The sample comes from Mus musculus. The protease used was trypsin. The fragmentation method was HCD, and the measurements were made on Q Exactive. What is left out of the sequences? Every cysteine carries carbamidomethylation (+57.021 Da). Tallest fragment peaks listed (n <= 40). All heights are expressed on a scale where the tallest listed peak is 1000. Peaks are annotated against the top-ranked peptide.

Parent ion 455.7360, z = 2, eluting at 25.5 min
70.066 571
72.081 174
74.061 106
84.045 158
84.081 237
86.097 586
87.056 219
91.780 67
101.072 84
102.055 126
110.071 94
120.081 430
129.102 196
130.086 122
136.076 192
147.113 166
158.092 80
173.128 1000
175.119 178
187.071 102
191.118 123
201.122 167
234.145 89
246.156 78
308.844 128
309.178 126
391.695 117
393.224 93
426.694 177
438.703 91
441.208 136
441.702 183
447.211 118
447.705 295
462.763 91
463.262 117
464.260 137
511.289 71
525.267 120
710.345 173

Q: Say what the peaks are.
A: 147.113 is y1, 234.145 is y2, 525.267 is y5, 710.345 is y7, 201.122 is b2, 129.102 is y1-H2O, 130.086 is y1-NH3, 173.128 is a2, 84.081 is Imm-K-NH3, 86.097 is Imm-L/I, 87.056 is Imm-N, 136.076 is Imm-Y

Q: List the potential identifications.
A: SLNAGAYSK (very strong)